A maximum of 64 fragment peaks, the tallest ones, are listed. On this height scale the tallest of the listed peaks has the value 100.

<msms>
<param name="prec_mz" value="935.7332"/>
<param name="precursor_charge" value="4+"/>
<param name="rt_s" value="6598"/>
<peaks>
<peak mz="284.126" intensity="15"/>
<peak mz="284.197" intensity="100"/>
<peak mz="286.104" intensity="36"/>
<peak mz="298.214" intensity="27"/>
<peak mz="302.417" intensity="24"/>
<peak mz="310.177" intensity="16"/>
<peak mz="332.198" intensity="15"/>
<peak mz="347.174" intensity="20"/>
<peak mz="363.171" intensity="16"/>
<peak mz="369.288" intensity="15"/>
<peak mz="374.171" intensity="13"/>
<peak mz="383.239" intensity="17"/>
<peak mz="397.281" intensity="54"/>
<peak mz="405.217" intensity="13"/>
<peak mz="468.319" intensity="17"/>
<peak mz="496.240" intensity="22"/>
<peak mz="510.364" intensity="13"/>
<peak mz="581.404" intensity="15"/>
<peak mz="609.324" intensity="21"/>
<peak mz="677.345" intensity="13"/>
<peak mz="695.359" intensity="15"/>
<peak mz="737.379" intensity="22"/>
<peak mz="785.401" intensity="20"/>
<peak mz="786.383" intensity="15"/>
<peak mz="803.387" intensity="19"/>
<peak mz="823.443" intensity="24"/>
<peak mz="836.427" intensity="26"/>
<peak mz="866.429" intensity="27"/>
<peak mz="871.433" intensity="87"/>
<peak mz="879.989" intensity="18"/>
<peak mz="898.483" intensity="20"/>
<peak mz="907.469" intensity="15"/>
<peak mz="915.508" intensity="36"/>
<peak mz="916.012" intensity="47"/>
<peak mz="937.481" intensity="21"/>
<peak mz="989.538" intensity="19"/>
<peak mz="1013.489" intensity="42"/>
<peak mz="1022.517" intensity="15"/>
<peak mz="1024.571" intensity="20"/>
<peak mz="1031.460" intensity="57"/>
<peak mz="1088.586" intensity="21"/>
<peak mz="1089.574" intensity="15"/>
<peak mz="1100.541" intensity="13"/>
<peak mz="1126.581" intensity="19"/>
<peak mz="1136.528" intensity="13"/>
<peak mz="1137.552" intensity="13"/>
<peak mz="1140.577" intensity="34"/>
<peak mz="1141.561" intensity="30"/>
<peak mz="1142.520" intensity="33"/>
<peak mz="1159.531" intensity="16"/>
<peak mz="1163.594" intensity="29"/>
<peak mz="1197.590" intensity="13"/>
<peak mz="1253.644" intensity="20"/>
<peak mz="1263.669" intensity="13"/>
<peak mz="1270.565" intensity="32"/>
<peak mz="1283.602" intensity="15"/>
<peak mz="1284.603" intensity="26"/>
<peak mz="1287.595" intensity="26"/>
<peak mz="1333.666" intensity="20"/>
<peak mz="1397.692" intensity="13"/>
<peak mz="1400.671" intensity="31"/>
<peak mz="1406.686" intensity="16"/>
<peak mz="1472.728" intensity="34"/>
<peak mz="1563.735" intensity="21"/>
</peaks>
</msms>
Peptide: FKDLGEENFK(me3)ALVLIAFAQYLQQC(cam)PFEDHVK
Est. probability: 0.20
Other contenders: FK(me3)DLGEENFKALVLIAFAQYLQQC(cam)PFEDHVK, probability 0.10
What each peak is (first sequence): 383.239 = y_3 | 871.433 = y_7 | 1031.460 = y_8 | 1159.531 = y_9 | 1287.595 = y_10 | 1400.671 = y_11 | 1563.735 = y_12 | 916.012 = b_16 2+ | 989.538 = b_17 2+ | 1270.565 = y_10-NH3 | 374.171 = b_3-NH3 | 284.197 = internal ALV | 298.214 = internal LIA | 332.198 = internal IAF | 347.174 = internal FAQ | 397.281 = internal ALVL | 405.217 = internal QYL

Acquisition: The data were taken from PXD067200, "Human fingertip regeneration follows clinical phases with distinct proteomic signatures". The biological source of the sample is Homo sapiens. Recorded for this sample: material: wound fluid; clinical group: fingertip amputation wound; treatment: silicone finger cap. The digesting enzyme was trypsin. Instrument used: Q Exactive HF.